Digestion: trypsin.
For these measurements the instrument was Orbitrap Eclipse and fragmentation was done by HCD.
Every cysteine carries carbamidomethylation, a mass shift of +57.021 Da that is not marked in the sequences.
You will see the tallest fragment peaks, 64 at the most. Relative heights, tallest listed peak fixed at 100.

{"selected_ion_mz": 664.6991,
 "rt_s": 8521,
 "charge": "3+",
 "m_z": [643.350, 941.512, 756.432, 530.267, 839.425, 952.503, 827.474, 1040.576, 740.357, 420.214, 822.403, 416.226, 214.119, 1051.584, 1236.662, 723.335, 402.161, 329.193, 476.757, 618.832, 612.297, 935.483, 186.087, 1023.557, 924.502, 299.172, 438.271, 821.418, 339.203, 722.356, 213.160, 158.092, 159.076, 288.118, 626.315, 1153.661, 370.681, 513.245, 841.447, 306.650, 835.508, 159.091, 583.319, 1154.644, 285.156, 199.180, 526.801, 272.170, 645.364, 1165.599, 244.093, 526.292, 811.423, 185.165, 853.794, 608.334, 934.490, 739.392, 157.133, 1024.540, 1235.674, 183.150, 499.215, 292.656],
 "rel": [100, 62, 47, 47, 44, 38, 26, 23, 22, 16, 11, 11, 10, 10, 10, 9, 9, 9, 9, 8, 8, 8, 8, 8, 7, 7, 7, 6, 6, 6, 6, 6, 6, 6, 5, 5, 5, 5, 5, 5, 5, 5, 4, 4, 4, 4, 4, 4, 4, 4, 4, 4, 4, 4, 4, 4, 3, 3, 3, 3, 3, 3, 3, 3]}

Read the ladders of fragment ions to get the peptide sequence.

The precursor is at m/z 664.6991, its charge is 3+, and its neutral mass is 1991.075 Da.

With water plus a proton (19.018) as the starting point, the y ladder from the C-terminus reads:
y2 272.170: +253.152 = a gap that could be P + R
y3 329.193: +57.023 = G
y4 416.226: +87.033 = S
y5 530.267: +114.041 = N
y6 643.350: +113.083 = L/I
y7 756.432: +113.082 = L/I
y8 827.474: +71.042 = A
y9 941.512: +114.038 = N
y10 1040.576: +99.064 = V
y11 1153.661: +113.085 = L/I
Remaining mass between the last y ion and MH+: 838.42 = residues not identified by this step

Stepping through the b ions from the N-terminus, beginning from a proton (1.007):
b2 159.076: +158.069 = a gap that could be A + S, or G + T
b3 288.118: +129.042 = E
b4 402.161: +114.043 = N
b5 499.215: +97.054 = P
b6 612.297: +113.082 = L/I
b7 740.357: +128.060 = Q
b8 839.425: +99.068 = V
b9 952.503: +113.078 = L/I
b10 1051.584: +99.081 = V
b12 1236.662: +185.078 = a gap that could be A + N, or G + Q

Partial sequence: [158.069]ENPLQVLVNALLNSG[253.152]. L = Leu or Ile.

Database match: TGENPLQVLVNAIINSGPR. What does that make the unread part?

TG accounts for the 158.069 gap (calc. 158.069).
PR accounts for the 253.152 gap (calc. 253.154).
Calculated mass 1991.080 Da; observed 1991.075 Da.

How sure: secure, 99%
Matched peaks: y2 (272.170), y3 (329.193), y4 (416.226), y5 (530.267), y6 (643.350), y7 (756.432), y8 (827.474), y9 (941.512), y10 (1040.576), y11 (1153.661), b2 (159.076), b3 (288.118), b4 (402.161), b5 (499.215), b6 (612.297), b7 (740.357), b8 (839.425), b9 (952.503), b10 (1051.584), b11 (1165.599), b12 (1236.662), y1-17 (158.092), y5-17 (513.245), y6-17 (626.315), y9-17 (924.502), y10-17 (1023.557), b7-18 (722.356), b7-17 (723.335), b8-18 (821.418), b8-17 (822.403), b9-18 (934.490), b9-17 (935.483), internal-VL-28 (185.165), internal-NA (186.087), internal-VL (213.160), internal-VN (214.119), internal-EN (244.093), internal-VNA (285.156), internal-NAI (299.172), internal-PLQ (339.203), internal-PLQV (438.271)